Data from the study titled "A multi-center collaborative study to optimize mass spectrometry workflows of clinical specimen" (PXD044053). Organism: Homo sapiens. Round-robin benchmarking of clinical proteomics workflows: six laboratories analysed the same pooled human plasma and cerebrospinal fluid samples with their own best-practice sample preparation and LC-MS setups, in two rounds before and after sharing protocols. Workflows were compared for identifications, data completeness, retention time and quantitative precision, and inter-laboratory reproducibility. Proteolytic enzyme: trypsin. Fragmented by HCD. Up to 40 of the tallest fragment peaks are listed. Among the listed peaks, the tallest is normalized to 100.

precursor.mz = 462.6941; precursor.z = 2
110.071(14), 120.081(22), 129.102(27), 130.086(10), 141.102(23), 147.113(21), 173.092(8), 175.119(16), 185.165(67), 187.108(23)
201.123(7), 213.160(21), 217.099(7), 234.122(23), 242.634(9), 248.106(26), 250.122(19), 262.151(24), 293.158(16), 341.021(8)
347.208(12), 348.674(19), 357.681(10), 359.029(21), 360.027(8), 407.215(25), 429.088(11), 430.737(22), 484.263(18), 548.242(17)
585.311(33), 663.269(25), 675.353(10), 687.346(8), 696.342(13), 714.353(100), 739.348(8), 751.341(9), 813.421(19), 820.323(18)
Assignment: NFDNGDSR - 0.98
Modified residues: none
Molecular formula: C36H53N13O16
Mass error: +0.4 ppm
Explained intensity: 16%
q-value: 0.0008
Protein match: Follistatin-related protein 1 (FSTL1, Q12841)
Residues: 155-162
Precursor neutral mass: 923.374 Da
Order not fixed by the main ion series: N1-F2, N4-D6
Marked peaks: 175.119 is y_1 +R, 262.151 is y_2 +S, 548.242 is y_5 +NGD, 663.269 is y_6 +D, 234.122 is a_2, 120.081 is imm(F)